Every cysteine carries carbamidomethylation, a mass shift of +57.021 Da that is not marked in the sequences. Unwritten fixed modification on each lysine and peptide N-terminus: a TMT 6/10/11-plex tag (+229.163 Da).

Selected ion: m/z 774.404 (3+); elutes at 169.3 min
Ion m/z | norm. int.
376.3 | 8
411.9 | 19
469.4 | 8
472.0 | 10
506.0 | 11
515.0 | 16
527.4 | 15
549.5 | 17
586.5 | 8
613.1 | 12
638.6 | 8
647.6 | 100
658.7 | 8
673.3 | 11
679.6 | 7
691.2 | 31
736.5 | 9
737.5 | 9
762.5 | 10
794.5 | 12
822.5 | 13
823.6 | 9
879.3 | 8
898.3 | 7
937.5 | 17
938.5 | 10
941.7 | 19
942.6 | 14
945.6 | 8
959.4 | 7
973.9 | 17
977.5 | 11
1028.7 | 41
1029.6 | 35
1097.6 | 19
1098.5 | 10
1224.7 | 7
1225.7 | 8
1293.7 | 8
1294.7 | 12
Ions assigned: 376.3 [y1 +K], 822.5 [y5], 411.9 [y5^2+], 937.5 [y6 +D], 469.4 [y6^2+], 1097.6 [y7 +C], 549.5 [y7^2+], 1293.7 [y9 +PV], 647.6 [y9^2+], 691.2 [y10^2+ +S], 898.3 [y14^2+], 527.4 [b3 +SPL], 737.5 [b5 +PL], 794.5 [b6 +G], 941.7 [b7 +F], 1028.7 [b8 +S], 515.0 [b8^2+], 1224.7 [b10 +PV], 613.1 [b10^2+], 973.9 [b16^2+], 638.6 [y9-H2O^2+], 945.6 [y15-H2O^2+], 506.0 [b8-H2O^2+], 823.6 [y5 isotope], 938.5 [y6 isotope], 942.6 [b7 isotope], 1098.5 [y7 isotope]
Candidate: SPLPLGFSPVCDPM[+15.9949]DSK [firm]
Modified residues: oxidation on M14; Elemental formula: C97[13C]8H167N21[15N]2O31S2; Monoisotopic mass: 2320.1849 Da; Intensity explained: 77%; From protein: Multivesicular body subunit 12A (MVB12A, Q96EY5); Position in protein: 80-96; Measured neutral mass: 2320.190 Da; Residues the ladder does not order: S1-L3, P4-L5, P9-V10, P13-S16

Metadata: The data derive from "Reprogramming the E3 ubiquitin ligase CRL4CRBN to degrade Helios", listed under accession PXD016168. In terms of species, the sample is from Homo sapiens. Recorded for this sample: run type: fraction series; strain: Jurkat; material: cells; health: T-cell acute lymphoblastic leukemia cell line; time: 4 hours; tmt channels: vehicle (DMSO) x3, ALV1 1 µM, ALV2 1 µM; fraction: 14. Digestion protease: trypsin. Spectra from Orbitrap Fusion Lumos, fragmentation method CID. Low-resolution MS/MS; allow 0.5 m/z on fragment masses.